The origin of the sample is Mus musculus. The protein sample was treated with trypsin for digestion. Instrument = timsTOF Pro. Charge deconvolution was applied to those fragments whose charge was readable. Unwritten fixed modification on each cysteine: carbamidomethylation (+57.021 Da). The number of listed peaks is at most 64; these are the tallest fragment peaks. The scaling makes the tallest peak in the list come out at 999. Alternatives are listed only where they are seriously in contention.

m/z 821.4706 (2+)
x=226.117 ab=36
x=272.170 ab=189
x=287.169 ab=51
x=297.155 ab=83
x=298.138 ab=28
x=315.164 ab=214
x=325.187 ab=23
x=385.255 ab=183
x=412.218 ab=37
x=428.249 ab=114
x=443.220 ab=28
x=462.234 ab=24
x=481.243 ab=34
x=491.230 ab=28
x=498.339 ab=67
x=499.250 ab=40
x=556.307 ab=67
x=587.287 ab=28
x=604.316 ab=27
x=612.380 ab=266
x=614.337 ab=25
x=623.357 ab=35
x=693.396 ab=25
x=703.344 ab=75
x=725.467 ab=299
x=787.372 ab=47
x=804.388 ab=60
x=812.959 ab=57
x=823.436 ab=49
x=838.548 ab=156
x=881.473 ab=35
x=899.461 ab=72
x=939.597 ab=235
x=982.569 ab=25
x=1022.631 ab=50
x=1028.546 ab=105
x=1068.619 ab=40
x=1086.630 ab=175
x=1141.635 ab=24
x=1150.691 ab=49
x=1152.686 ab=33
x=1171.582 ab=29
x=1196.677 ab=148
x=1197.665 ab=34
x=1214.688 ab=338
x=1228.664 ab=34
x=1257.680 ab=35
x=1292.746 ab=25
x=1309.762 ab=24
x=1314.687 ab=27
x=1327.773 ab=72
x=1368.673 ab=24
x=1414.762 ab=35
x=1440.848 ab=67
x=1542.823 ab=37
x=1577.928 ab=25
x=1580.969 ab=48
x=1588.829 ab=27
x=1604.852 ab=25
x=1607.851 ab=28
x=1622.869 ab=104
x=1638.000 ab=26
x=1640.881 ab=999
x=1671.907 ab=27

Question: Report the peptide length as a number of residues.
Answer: Number of residues: 14.

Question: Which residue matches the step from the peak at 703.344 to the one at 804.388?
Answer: The two peaks differ by 101.044; this matches threonine (T), residue mass 101.048.

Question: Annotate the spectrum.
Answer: y2 at 272.170; a3 at 287.169; b3-H2O at 297.155; b3-NH3 at 298.138; b3 at 315.164; y3 at 385.255; b4 at 428.249; y4 at 498.339; b5 at 556.307; y5 at 612.380; b6 at 703.344; y6 at 725.467; b7-NH3 at 787.372; b7 at 804.388; parent-NH3 2+ at 812.959; y7 at 838.548; b8-H2O at 899.461; y8 at 939.597; y9-CH4SO at 1022.631; y9-H2O at 1068.619; y9 at 1086.630; y10-CH4SO at 1150.691; y10-H2O at 1196.677; y10-NH3 at 1197.665; y10 at 1214.688; b11 at 1257.680; y11-H2O at 1309.762; y11 at 1327.773; y12 at 1440.848

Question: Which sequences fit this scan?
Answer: NSLIQM[Oxidation]TILNLLPR - 99%

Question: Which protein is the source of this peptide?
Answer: Serine/threonine-protein kinase mTOR (Mtor, Q9JLN9), residues 385 to 398.

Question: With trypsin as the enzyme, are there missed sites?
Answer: None were missed.

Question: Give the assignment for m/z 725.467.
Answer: Ion y6 is the peak at m/z 725.467: the last 6 residues (LNLLPR), charge 1+.

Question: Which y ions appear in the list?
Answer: y2, y3, y4, y5, y6, y7, y8, y9, y10, y11 and y12.